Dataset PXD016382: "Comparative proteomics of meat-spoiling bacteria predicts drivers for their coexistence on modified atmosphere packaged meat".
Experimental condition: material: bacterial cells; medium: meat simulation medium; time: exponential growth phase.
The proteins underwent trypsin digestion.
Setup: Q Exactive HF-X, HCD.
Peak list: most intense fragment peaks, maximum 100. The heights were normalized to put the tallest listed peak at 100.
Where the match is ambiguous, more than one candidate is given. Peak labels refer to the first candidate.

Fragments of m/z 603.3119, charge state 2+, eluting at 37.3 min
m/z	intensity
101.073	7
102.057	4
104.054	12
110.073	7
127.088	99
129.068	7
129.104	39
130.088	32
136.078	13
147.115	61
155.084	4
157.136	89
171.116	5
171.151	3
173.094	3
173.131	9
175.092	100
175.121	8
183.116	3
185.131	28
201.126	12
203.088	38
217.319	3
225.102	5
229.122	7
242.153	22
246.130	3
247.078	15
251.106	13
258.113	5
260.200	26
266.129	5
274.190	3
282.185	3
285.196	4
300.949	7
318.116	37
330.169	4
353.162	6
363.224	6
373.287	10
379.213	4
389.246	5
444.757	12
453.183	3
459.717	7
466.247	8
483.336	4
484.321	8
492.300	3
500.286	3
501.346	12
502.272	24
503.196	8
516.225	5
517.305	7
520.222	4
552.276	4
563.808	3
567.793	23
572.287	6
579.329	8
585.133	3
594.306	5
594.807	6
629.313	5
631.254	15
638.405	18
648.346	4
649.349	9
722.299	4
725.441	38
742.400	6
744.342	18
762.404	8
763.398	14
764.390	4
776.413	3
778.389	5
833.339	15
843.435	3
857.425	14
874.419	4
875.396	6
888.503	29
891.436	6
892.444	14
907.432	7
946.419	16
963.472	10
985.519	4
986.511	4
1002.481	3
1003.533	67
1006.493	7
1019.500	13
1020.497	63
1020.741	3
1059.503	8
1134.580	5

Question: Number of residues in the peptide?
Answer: 10 residues.

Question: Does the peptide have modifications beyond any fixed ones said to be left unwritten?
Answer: No.

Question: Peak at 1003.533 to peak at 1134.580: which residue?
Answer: The separation is 131.047, consistent with methionine (M) at residue mass 131.040.

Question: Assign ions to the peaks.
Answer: 101.073 imm(Q); 104.054 imm(M); 110.073 imm(H); 129.104 y(1)-18; 130.088 y(1)-17; 136.078 imm(Y); 147.115 y(1); 175.092 a(2); 203.088 b(2); 225.102 internal-SH; 242.153 internal-QL; 247.078 internal-MD; 251.106 internal-YS; 260.200 y(2); 266.129 internal-HQ; 318.116 b(3); 353.162 internal-SHQ; 363.224 y(6)^2; 373.287 y(3); 379.213 internal-HQL; 444.757 y(7)^2; 466.247 internal-SHQL; 483.336 y(4)-18; 484.321 y(4)-17; 492.300 internal-HQLL; 501.346 y(4); 502.272 y(8)^2; 503.196 internal-DYSH; 516.225 internal-YSHQ; 567.793 y(9)^2; 594.306 parent-18^2; 594.807 parent-18^2 iso1; 638.405 y(5); 725.441 y(6); 833.339 b(7); 888.503 y(7); 946.419 b(8); 985.519 y(8)-18; 986.511 y(8)-17; 1003.533 y(8); 1059.503 b(9); 1134.580 y(9)

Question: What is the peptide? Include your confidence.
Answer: AMDYSHQLLK
Confidence in the match: firm, 99%

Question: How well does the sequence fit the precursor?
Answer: Taking 603.3028 as the calculated m/z, the error equals +15.1 ppm.

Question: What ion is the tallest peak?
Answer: The peak at m/z 175.092 is a(2): the first 2 residues (AM), charge 1+, minus CO.